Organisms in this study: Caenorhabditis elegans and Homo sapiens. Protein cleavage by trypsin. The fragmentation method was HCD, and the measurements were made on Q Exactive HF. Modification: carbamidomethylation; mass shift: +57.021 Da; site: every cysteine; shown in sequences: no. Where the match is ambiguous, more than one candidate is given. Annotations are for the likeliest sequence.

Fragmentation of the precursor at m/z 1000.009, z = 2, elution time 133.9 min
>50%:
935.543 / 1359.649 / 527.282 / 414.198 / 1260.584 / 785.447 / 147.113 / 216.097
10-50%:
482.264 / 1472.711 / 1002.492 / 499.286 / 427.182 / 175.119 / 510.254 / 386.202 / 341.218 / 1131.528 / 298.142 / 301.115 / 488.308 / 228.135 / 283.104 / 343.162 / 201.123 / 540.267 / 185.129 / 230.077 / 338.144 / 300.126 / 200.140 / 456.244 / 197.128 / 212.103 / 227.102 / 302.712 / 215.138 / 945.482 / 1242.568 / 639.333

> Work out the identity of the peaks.
1359.649 is y12 | 527.282 is b5 | 414.198 is b4 | 1260.584 is y11 | 785.447 is y7 | 147.113 is y1 | 1472.711 is y13 | 1002.492 is y9 | 499.286 is a5 | 427.182 is internal-PAEE | 510.254 is b5-NH3 | 386.202 is a4 | 341.218 is internal-NLI | 1131.528 is y10 | 298.142 is internal-PAE | 301.115 is internal-ADN | 488.308 is y4 | 228.135 is internal-NL | 343.162 is internal-DNL | 540.267 is internal-PAEEL | 185.129 is b2 | 230.077 is internal-DN | 200.140 is internal-NL-CO | 456.244 is internal-DNLI | 945.482 is y8 | 1242.568 is y11-H2O | 639.333 is internal-PAEELV

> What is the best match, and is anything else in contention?
IADNLIVEEGCPAEELVK
Est. probability: 99%

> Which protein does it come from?
Serine/threonine-protein phosphatase 6 regulatory subunit (saps-1, B2D6K9, Caenorhabditis elegans), residues 251 to 268.

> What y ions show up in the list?
y1, y4, y7, y8, y9, y10, y11, y12 and y13.

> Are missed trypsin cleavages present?
None.